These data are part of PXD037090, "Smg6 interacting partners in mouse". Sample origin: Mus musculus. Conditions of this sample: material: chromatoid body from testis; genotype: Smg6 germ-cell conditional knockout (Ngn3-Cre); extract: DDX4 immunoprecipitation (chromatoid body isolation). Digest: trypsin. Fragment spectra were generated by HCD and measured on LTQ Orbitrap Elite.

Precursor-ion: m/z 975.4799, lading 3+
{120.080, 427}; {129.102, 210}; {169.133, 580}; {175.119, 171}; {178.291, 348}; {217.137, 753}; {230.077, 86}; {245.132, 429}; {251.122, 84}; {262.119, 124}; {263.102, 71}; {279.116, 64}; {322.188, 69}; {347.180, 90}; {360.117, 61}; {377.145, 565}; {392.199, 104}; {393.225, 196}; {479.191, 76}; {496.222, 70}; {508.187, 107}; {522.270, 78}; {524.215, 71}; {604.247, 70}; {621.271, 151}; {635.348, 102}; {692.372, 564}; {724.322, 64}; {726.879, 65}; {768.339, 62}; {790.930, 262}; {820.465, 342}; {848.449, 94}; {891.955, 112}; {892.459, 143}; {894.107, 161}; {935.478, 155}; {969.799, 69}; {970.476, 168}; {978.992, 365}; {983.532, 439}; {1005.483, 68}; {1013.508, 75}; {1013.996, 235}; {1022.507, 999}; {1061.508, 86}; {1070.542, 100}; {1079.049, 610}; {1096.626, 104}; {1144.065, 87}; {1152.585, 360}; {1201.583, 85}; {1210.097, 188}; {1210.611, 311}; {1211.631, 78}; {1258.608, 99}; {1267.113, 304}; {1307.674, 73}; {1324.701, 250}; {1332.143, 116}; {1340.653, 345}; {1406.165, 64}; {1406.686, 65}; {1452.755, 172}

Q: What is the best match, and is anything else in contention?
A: LMFNDFLSSSSDKQNNLYKGLEAFR (very high)

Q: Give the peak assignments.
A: {"imm F": 120.080, "y1": 175.119, "a2": 217.137, "internal ND": 230.077, "b2": 245.132, "internal MF-CO": 251.122, "internal FN": 262.119, "internal DF": 263.102, "internal MF": 279.116, "y2": 322.188, "internal FND": 377.145, "b3": 392.199, "y3": 393.225, "internal MFND": 508.187, "y4": 522.270, "internal FNDF": 524.215, "b5-NH3": 604.247, "b5": 621.271, "y5": 635.348, "y6": 692.372, "y12(2+)": 726.879, "b6": 768.339, "y13(2+)": 790.930, "y7": 820.465, "y14(2+)": 848.449, "y15(2+)": 891.955, "y15(2+) iso1": 892.459, "y23(3+)": 894.107, "y16(2+)": 935.478, "precursor-NH3(3+)": 969.799, "y17-NH3(2+)": 970.476, "y17(2+)": 978.992, "y8": 983.532, "y18-H2O(2+)": 1013.508, "y18-NH3(2+)": 1013.996, "y18(2+)": 1022.507, "y19-NH3(2+)": 1070.542, "y19(2+)": 1079.049, "y20-NH3(2+)": 1144.065, "y20(2+)": 1152.585, "y21-NH3(2+)": 1201.583, "y21(2+)": 1210.097, "y22-NH3(2+)": 1258.608, "y22(2+)": 1267.113, "y11-NH3": 1307.674, "y11": 1324.701, "y23-NH3(2+)": 1332.143, "y23(2+)": 1340.653, "y24(2+)": 1406.165, "y12": 1452.755}